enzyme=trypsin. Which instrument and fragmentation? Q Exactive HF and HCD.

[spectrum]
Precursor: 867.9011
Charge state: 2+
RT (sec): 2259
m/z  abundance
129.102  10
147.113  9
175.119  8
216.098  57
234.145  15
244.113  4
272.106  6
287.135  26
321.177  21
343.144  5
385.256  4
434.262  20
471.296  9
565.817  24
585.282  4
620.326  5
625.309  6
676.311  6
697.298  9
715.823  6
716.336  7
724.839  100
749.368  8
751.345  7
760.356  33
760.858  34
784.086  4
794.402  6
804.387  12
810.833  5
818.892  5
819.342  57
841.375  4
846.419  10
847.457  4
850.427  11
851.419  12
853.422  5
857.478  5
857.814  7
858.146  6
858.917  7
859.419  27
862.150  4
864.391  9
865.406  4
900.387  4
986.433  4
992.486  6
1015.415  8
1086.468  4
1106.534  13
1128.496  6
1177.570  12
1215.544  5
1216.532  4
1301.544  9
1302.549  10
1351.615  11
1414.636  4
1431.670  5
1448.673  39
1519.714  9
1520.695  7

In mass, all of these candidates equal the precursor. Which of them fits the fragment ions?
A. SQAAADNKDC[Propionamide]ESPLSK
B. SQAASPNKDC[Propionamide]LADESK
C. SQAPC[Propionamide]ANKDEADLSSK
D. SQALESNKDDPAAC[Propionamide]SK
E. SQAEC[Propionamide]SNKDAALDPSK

Chosen: C (SQAPC[Propionamide]ANKDEADLSSK). Ion matches (b and y): 9 for A, 9 for B, 21 for C, 9 for D and 9 for E.

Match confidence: high
Assignments: 724.839 = y13(2+); 216.098 = b2; 1448.673 = y13; 760.858 = y14(2+) 13C; 760.356 = y14(2+); 287.135 = b3; 321.177 = y3; 434.262 = y4; 234.145 = y2; 1106.534 = y10; 1177.570 = y11; 1351.615 = y12; 129.102 = y1-H2O; 1302.549 = b12 13C; 1301.544 = b12; 147.113 = y1; 864.391 = y8; 1519.714 = y14; 749.368 = y7; 272.106 = int PC[Propionamide]; 992.486 = y9; 676.311 = y12(2+); 343.144 = int APC[Propionamide]; 620.326 = y6; 1414.636 = b13; 986.433 = b9; 585.282 = int PC[Propionamide]ANK; 244.113 = int PC[Propionamide]-CO